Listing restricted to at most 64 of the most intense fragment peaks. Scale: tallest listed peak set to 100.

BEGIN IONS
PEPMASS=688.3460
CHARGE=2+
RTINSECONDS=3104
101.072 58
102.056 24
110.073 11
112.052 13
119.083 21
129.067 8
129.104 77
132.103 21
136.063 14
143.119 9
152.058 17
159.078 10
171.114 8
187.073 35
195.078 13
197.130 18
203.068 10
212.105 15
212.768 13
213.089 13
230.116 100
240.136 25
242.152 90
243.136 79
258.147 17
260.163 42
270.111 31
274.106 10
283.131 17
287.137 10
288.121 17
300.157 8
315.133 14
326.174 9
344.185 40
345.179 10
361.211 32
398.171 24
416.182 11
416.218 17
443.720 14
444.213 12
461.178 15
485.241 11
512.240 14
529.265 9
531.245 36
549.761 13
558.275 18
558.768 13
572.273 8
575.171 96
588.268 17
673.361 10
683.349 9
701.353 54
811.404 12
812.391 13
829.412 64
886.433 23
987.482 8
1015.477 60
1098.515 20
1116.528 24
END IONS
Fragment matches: y1 132.103, y2 260.163, y3 361.211, b2 258.147, b3 345.179, b4 416.218, b5 531.245, b6 588.268, b7 701.353, b8 829.412, b9 886.433, b9++ 443.720, b10 1015.477, b11 1116.528, b11++ 558.768, y2-H2O 242.152, y2-NH3 243.136, y3-NH3 344.185, y5-H2O 529.265, b2-H2O 240.136, b8-H2O 811.404, b8-NH3 812.391, b11-H2O 1098.515, b11-H2O++ 549.761, a7 673.361, a10 987.482, int(GL-CO) 143.119, int(SA) 159.078, int(GL) 171.114, int(AD) 187.073, int(TQ-H2O) 212.105, int(TQ) 230.116, int(ESA-H2O) 270.111, int(SAD) 274.106, int(ESA) 288.121, int(QGE) 315.133, int(QGET) 416.182, immonium Q 101.072, immonium E 102.056
Match: KESADGLQGETQL, 99%
Theoretical neutral mass: 1374.6627 Da
Matched intensity: 70%
Backbone bonds with an ion: 11 of 12
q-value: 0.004
Protein match: Proliferation marker protein Ki-67 (MKI67, P46013)
Location: 274-286
Residues the ladder does not order: K1-E2

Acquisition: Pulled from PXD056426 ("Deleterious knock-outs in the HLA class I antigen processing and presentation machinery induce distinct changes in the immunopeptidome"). The sample material stems from Homo sapiens. Conditions of this sample: strain: HAP1; material: cultured cells; extract: HLA class I immunopeptides (W6/32 immunoprecipitation). Protease: none. Fragmentation: HCD; instrument: Q Exactive HF.